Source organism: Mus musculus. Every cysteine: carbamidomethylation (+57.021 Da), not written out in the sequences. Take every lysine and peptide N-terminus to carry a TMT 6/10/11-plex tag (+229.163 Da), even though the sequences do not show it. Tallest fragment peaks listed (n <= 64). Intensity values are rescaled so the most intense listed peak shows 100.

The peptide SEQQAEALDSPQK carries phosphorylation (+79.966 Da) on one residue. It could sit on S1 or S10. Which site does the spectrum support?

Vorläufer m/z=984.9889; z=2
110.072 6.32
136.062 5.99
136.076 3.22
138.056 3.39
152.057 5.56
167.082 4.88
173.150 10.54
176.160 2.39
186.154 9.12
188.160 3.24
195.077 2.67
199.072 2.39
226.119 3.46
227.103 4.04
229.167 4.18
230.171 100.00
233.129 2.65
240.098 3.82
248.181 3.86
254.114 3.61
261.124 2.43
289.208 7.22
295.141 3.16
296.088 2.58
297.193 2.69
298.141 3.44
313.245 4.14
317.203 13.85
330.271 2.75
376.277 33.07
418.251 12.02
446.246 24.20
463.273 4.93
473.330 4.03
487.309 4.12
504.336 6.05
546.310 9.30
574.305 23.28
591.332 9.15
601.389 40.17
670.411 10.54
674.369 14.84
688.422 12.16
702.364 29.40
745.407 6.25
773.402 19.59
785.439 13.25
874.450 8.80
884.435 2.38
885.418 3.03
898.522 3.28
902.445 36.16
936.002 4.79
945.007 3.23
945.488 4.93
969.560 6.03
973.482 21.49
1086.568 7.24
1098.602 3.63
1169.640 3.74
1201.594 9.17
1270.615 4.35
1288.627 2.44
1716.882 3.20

Checked against b2 at 446.246, b4 at 702.364 and b6 at 902.445: S10 fits, no fit for S1. The modification is placed on S10, which gives SEQQAEALDS[+79.9663]PQK.

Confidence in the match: 0.99
Marked peaks:
230.171: cleaved tag
601.389: y3
902.445: b6
376.277: y1
702.364: b4
446.246: b2
574.305: b3
973.482: b7
773.402: b5
674.369: a4
317.203: b1
785.439: y5-H3PO4
418.251: a2
670.411: y4-H3PO4
546.310: a3
1201.594: b9
874.450: a6
1086.568: b8
289.208: a1
745.407: a5
504.336: y2
969.560: y7-H3PO4
945.488: a7
936.002: p-H3PO4++
1270.615: b10-H3PO4
487.309: y2-NH3
1169.640: y9-H3PO4
1098.602: y8-H3PO4
226.119: int PQ
898.522: y6-H3PO4
885.418: b6-NH3
884.435: b6-H2O